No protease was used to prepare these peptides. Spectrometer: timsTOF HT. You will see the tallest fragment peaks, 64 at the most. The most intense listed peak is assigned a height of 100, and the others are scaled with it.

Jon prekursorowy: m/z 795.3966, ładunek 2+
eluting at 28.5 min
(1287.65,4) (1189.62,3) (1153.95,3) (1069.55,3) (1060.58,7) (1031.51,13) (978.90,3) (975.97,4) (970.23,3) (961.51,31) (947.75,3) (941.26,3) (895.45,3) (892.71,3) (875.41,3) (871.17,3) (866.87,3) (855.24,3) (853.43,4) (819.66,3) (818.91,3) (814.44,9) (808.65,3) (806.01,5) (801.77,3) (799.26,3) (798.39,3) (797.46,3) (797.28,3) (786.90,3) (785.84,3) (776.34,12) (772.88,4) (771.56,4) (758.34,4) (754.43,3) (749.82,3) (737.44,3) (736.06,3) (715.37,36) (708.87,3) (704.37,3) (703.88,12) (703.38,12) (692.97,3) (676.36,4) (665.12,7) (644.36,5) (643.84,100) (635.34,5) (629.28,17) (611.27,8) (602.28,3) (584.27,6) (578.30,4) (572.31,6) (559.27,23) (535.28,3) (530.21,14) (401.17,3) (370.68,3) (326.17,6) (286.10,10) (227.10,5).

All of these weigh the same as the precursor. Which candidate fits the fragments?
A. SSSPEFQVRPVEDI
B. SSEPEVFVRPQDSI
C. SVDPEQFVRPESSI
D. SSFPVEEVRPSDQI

(B)
b and y ions matched: 0 for A, 13 for B, 1 for C and 6 for D.

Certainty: secure, 99%
Fragment ions: y5+ 559.27; y6+ 715.37; y7+ 814.44; y8+ 961.51; y9+ 1060.58; y10+ 1189.62; y11++ 643.84; b4+ 401.17; b5+ 530.21; b6+ 629.28; b7+ 776.34; b8+ 875.41; b9+ 1031.51; y11-NH3++ 635.34; b3-H2O+ 286.10; b6-H2O+ 611.27; b7-H2O+ 758.34; internal EP 227.10; internal PEVFV 572.31